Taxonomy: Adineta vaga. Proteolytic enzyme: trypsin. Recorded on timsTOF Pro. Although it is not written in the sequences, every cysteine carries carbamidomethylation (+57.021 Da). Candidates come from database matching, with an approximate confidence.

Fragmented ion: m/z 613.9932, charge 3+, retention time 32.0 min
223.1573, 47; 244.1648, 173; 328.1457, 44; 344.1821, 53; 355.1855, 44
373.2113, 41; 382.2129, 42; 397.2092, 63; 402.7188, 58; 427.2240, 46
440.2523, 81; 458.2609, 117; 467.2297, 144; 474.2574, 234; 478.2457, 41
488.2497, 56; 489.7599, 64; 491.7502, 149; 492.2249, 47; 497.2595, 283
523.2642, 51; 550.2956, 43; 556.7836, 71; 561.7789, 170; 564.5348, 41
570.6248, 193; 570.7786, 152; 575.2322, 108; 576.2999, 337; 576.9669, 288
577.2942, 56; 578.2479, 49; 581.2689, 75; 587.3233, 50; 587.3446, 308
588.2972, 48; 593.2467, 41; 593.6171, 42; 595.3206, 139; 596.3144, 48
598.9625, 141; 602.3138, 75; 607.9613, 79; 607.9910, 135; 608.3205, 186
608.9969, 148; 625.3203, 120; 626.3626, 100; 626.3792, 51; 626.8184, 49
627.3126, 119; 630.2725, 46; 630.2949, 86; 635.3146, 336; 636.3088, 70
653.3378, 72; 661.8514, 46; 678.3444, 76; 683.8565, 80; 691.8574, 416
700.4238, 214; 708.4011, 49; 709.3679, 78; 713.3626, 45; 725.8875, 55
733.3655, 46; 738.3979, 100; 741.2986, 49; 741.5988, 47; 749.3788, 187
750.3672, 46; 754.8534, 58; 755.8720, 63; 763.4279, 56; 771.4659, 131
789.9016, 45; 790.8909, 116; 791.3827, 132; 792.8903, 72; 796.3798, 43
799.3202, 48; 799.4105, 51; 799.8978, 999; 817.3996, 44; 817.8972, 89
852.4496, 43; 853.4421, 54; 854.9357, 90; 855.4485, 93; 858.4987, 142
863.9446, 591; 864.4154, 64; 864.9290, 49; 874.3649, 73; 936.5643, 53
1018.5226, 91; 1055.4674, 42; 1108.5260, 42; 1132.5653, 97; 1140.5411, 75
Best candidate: IKTDIHNCSALITEPK - 99%
Mods: only the fixed ones
Molecular formula: C79H134N22O26S
Mass error: +0.9 ppm
Explained intensity: 55%
Bonds covered: 14 of 15
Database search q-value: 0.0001
Residues the ladder does not order: P15-K16
Ions assigned: 244.1648 [y2], 373.2113 [y3], 474.2574 [y4], 587.3446 [y5], 700.4238 [y6], 771.4659 [y7], 858.4987 [y8], 1018.5226 [y9], 1132.5653 [y10], 635.3146 [y11++], 691.8574 [y12++], 749.3788 [y13++], 799.8978 [y14++], 863.9446 [y15++], 576.2999 [y15+++], 458.2609 [b4], 708.4011 [b6], 491.7502 [b8++], 1140.5411 [b10], 570.7786 [b10++], 627.3126 [b11++], 683.8565 [b12++], 790.8909 [y14-H2O++], 791.3827 [y14-NH3++], 854.9357 [y15-H2O++], 440.2523 [b4-H2O], 402.7188 [b7-H2O++], 561.7789 [b10-H2O++], 789.9016 [b14-H2O++], 607.9910 [precursor-H2O+++], 608.3205 [precursor-NH3+++], 344.1821 [internal-ITE]